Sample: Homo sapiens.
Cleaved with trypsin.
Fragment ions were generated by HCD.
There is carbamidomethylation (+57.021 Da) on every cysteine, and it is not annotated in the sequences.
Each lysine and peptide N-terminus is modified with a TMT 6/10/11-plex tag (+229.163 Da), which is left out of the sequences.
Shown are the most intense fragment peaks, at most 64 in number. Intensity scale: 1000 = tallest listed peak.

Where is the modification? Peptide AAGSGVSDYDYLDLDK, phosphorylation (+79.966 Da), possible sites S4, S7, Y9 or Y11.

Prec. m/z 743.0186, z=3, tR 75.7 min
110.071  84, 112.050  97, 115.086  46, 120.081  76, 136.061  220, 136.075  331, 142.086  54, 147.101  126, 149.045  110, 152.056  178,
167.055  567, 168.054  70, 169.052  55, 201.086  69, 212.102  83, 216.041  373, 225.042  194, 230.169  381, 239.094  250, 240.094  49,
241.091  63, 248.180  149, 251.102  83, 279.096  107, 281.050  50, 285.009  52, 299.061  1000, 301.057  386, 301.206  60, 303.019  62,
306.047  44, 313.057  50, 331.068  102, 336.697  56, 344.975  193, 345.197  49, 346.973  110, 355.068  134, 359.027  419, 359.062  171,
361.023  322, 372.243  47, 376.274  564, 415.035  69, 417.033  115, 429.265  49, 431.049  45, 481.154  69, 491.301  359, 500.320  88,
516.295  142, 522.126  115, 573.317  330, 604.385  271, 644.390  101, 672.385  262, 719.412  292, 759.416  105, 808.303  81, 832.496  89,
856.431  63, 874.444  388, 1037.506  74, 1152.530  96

Site: Y11. Peptide: AAGSGVSDYDY[Phospho]LDLDK. A modification at Y11 accounts for b9 at 1037.506 and b10 at 1152.530, whereas one at Y9 does not. Fits Y11, not S7: b7 at 759.416, b8 at 874.444 and b10 at 1152.530. With the modification on Y11 there is a fit to b5 at 573.317, b6 at 672.385 and b8 at 874.444; with it on S4 there is not.

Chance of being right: 0.90
Matched peaks: y1 at 376.274 | b8 at 874.444 | cleaved tag at 230.169 | immonium Y(ph) at 216.041 | y2 at 491.301 | immonium Y at 136.075 | b5 at 573.317 | y4 at 719.412 | y3 at 604.385 | b6 at 672.385 | b4 at 516.295 | YDY[Phospho] internal at 522.126 | b7 at 759.416 | a6 at 644.390 | b10 at 1152.530 | y5 at 832.496 | b9 at 1037.506 | SDYD internal at 481.154 | b8-H2O at 856.431 | b1 at 301.206 | b3 at 429.265 | b2 at 372.243